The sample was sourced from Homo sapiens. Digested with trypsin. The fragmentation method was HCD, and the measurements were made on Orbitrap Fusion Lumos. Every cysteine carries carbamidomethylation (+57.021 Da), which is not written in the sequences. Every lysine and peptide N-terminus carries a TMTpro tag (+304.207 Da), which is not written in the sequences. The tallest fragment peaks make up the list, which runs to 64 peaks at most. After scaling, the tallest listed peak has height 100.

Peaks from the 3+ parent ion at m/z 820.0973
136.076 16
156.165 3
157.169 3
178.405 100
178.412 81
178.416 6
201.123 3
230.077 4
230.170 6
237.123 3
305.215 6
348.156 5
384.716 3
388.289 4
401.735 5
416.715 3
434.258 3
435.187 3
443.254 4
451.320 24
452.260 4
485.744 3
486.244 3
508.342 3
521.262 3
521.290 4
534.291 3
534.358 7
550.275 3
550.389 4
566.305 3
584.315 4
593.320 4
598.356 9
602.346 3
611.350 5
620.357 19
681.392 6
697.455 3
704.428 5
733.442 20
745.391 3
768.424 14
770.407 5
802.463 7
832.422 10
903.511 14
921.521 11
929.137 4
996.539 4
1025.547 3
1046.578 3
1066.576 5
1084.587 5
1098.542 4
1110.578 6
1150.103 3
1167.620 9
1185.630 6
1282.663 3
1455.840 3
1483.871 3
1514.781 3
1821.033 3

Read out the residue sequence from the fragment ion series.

The neutral mass is 2457.270 Da for the 3+ precursor at m/z 820.0973.

y series, C-terminal end first, starting from the mass of water plus a proton (19.018):
y1 451.320: +432.302 = K(+304.21)
y2 598.356: +147.036 = M(+15.99)
y3 745.391: +147.035 = M(+15.99)
y4 832.422: +87.031 = S
Interval from the last y ion to the full peptide (MH+): 1625.86 = an open gap

b fragments, read from the N-terminus, starting with one proton (1.007):
b1 434.258: +433.251 = E with the terminal +304.21
b2 521.290: +87.032 = S
b3 620.357: +99.067 = V
b4 733.442: +113.085 = L/I
b6 921.521: +188.079 = a gap that fits G + M, or S + T (order open)
b7 1084.587: +163.066 = Y
b8 1185.630: +101.043 = T

Joining the ladders at b 1185.630 and y 832.422: 441.23 = an open gap

Combined: ESVL{188.079}YT{441.23}SM(ox)M(ox)K. These steps give only the mass of each gap. L is written for L/I.

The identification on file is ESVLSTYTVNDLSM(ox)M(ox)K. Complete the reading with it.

Gap 188.079 -> ST (188.080)
Gap 441.23 -> VNDL (441.222)
Calculated mass 2457.263 Da; observed 2457.270 Da.

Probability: 99%
What each peak is: 451.320 (y_1), 598.356 (y_2), 745.391 (y_3), 832.422 (y_4), 416.715 (y_4^2), 434.258 (b_1), 521.290 (b_2), 620.357 (b_3), 733.442 (b_4), 921.521 (b_6), 1084.587 (b_7), 1185.630 (b_8), 534.358 (y_2-CH4SO), 681.392 (y_3-CH4SO), 768.424 (y_4-CH4SO), 384.716 (y_4-CH4SO^2), 996.539 (y_6-CH4SO), 1110.578 (y_7-CH4SO), 602.346 (b_3-H2O), 802.463 (b_5-H2O), 903.511 (b_6-H2O), 1066.576 (b_7-H2O), 1167.620 (b_8-H2O), 136.076 (immonium Y), 305.215 (intact tag)